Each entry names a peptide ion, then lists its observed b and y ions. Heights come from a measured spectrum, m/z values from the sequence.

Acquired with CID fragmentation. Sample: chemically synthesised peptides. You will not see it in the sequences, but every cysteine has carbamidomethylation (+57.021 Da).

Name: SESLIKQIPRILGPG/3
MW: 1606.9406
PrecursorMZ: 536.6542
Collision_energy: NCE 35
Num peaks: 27
173.092 5 y2+
217.082 3 b2+
230.114 6 y3+
304.114 1 b3+
343.198 2 y4+
355.221 15 y7++
393.721 11 b7++
417.198 3 b4+
450.263 18 b8++
456.282 6 y5+
498.790 42 b9++
530.282 3 b5+
576.840 3 b10++
596.382 4 y11++
612.383 1 y6+
633.382 7 b11++
652.924 3 y12++
658.377 3 b6+
689.924 50 b12++
696.440 29 y13++
709.436 51 y7+
718.435 100 b13++
760.962 1 y14++
786.436 11 b7+
822.520 2 y8+
899.520 6 b8+
950.578 1 y9+

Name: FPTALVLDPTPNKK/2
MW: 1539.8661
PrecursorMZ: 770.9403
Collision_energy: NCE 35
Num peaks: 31
245.128 1 b2+
275.208 1 y2+
346.176 2 b3+
389.251 2 y3+
400.219 1 y7++
417.213 2 b4+
456.761 1 y8++
486.303 13 y4+
506.295 1 y9++
530.297 7 b5+
587.351 2 y5+
598.356 2 y11++
629.366 15 b6+
648.880 6 y12++
684.404 100 y6+
697.406 14 y13++
697.888 14 b13++
742.450 16 b7+
799.431 15 y7+
857.477 70 b8+
912.515 25 y8+
954.529 1 b9+
1011.583 20 y9+
1055.577 7 b10+
1124.667 8 y10+
1152.630 1 b11+
1195.704 4 y11+
1266.673 1 b12+
1296.752 5 y12+
1393.805 1 y13+
1394.768 4 b13+

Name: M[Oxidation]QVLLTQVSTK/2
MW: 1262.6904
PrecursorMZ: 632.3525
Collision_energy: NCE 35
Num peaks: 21
248.160 4 y2+
276.101 24 b2+
332.187 1 y6++
335.193 15 y3+
375.170 54 b3+
434.261 9 y4+
445.271 1 y8++
488.254 23 b4+
494.806 1 y9++
562.320 14 y5+
601.338 23 b5+
663.367 54 y6+
702.385 5 b6+
776.451 56 y7+
830.444 5 b7+
889.535 100 y8+
929.512 11 b8+
988.604 52 y9+
1016.544 4 b9+
1116.662 2 y10+
1117.592 2 b10+

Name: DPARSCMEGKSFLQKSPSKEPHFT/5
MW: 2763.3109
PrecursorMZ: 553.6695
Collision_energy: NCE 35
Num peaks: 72
213.087 4 b2+
220.616 2 b4++
251.126 1 y4++
253.466 1 y6+++
264.132 2 b5++
267.134 10 y2+
282.477 1 y7+++
284.124 5 b3+
315.648 1 y5++
344.148 7 b6++
378.167 1 b10+++
379.695 2 y6++
386.536 3 y10+++
404.193 4 y3+
407.178 1 b11+++
409.668 7 b7++
423.211 4 y7++
429.223 2 y11+++
440.225 6 b4+
456.201 5 b12+++
466.917 4 y12+++
471.738 9 y8++
474.189 9 b8++
501.246 44 y4+
515.254 18 y9++
515.940 9 y13+++
527.257 100 b5+
544.951 18 y14+++
566.747 12 b10++
579.280 10 b15+++
579.301 10 y10++
587.649 5 y15+++
606.656 16 y16+++
608.291 9 b16+++
610.263 11 b11++
630.288 15 y5+
643.330 26 y11++
649.671 10 y17+++
669.652 9 b18+++
683.798 11 b12++
687.288 13 b6+
699.872 7 y12++
712.351 33 b19+++
740.340 4 b13++
755.365 6 b20+++
758.383 3 y6+
773.407 2 y13++
775.705 6 y20+++
787.716 1 b21+++
804.369 7 b14++
816.923 3 y14++
818.328 4 b7+
833.402 1 b22+++
845.415 1 y7+
851.418 1 y22+++
868.416 8 b15++
882.425 1 b23+++
883.769 1 y23+++
909.481 2 y16++
942.468 5 y8+
947.371 6 b8+
960.459 1 b17++
1003.975 2 b18++
1004.392 2 b9+
1029.500 2 y9+
1039.522 1 y18++
1132.487 1 b10+
1132.544 1 b20++
1157.595 1 y10+
1249.599 1 b22++
1366.588 1 b12+
1479.672 1 b13+

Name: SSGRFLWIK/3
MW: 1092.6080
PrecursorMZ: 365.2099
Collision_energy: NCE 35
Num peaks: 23
147.113 27 y1+
175.071 30 b2+
194.601 1 b4++
223.642 3 y3++
232.093 1 b3+
260.197 4 y2+
268.135 2 b5++
280.184 3 y4++
324.677 14 b6++
353.718 30 y5++
388.194 2 b4+
417.716 3 b7++
431.769 2 y6++
446.276 33 y3+
460.279 8 y7++
474.259 3 b8++
503.795 100 y8++
535.262 1 b5+
559.360 3 y4+
648.346 2 b6+
706.429 1 y5+
834.426 1 b7+
862.530 1 y6+

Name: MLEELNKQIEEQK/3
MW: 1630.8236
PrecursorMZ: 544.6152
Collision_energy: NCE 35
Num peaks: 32
245.132 13 b2+
267.132 1 y4++
275.171 3 y2+
323.674 1 y5++
374.174 2 b3+
404.214 3 y3+
429.723 1 b7++
451.751 5 y7++
493.752 9 b8++
503.217 3 b4+
508.772 6 y8++
533.257 29 y4+
565.314 5 y9++
614.816 3 b10++
616.301 3 b5+
629.836 10 y10++
646.341 71 y5+
679.337 2 b11++
694.357 100 y11++
730.344 3 b6+
743.366 7 b12++
750.899 54 y12++
774.399 4 y6+
858.439 3 b7+
902.494 1 y7+
986.498 4 b8+
1016.537 1 y8+
1099.582 1 b9+
1129.621 1 y9+
1228.624 1 b10+
1258.664 1 y10+
1357.667 1 b11+

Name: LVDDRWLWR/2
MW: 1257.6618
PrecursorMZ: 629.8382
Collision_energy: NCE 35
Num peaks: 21
213.160 1 b2+
300.161 1 b5++
328.187 2 b3+
361.198 6 y2+
393.201 1 b6++
408.735 61 y5++
443.214 1 b4+
449.743 1 b7++
466.248 100 y6++
474.282 3 y3+
523.762 9 y7++
573.296 5 y8++
599.315 16 b5+
660.362 18 y4+
785.394 3 b6+
816.463 1 y5+
898.478 10 b7+
931.490 1 y6+
1046.517 1 y7+
1084.557 12 b8+
1145.585 1 y8+

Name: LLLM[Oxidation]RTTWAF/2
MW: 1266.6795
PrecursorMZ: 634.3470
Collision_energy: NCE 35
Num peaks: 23
227.175 4 b2+
237.123 13 y2+
322.202 1 b5++
340.259 3 b3+
391.203 1 y6++
423.203 8 y3+
423.249 8 b7++
487.295 8 b4+
516.289 22 b8++
521.263 27 y8++
524.250 15 y4+
551.807 100 b9++
577.805 7 y9++
625.298 50 y5+
643.396 5 b5+
744.444 10 b6+
781.399 6 y6+
845.491 22 b7+
928.435 7 y7+
1031.571 34 b8+
1041.519 14 y8+
1102.608 17 b9+
1154.603 1 y9+

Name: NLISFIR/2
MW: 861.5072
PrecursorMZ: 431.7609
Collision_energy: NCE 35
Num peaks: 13
175.119 2 y1+
228.134 38 b2+
261.655 1 y4++
288.203 3 y2+
318.197 1 y5++
341.218 38 b3+
374.739 3 y6++
435.271 1 y3+
522.303 64 y4+
575.319 1 b5+
635.388 100 y5+
688.403 1 b6+
748.472 1 y6+

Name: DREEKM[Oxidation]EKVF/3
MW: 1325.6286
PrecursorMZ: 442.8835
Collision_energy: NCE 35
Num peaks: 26
166.086 44 y1+
201.093 1 b3++
261.650 1 y4++
265.155 10 y2+
272.135 3 b2+
329.661 2 b5++
335.167 13 y5++
393.250 7 y3+
399.215 16 y6++
401.178 46 b3+
403.179 4 b6++
463.736 29 y7++
467.700 5 b7++
522.292 16 y4+
528.258 1 y8++
530.221 32 b4+
531.748 45 b8++
581.282 100 b9++
606.308 3 y9++
658.315 30 b5+
669.328 17 y5+
797.423 1 y6+
805.351 1 b6+
934.393 1 b7+
1055.508 1 y8+
1062.488 1 b8+

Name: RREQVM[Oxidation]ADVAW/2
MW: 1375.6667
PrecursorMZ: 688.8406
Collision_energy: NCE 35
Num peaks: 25
205.097 1 y1+
276.134 1 y2+
313.210 4 b2+
335.193 1 b5++
375.203 1 y3+
408.711 2 b6++
442.252 1 b3+
444.229 2 b7++
490.230 1 y4+
501.743 100 b8++
551.277 6 b9++
561.267 1 y5+
570.311 1 b4+
586.796 12 b10++
669.379 1 b5+
708.302 1 y6+
807.371 1 y7+
816.414 1 b6+
887.452 1 b7+
935.429 1 y8+
1002.479 1 b8+
1064.472 1 y9+
1101.547 1 b9+
1172.584 1 b10+
1220.573 1 y10+

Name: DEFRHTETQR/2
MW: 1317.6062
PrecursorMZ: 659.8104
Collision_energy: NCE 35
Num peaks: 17
386.191 2 y6++
404.225 14 y3+
458.201 1 b7++
464.241 4 y7++
533.268 2 y4+
537.776 100 y8++
548.246 9 b4+
572.755 4 b9++
602.297 92 y9++
634.315 7 y5+
685.305 3 b5+
771.374 22 y6+
786.353 3 b6+
915.396 9 b7+
1016.443 3 b8+
1074.544 1 y8+
1144.502 6 b9+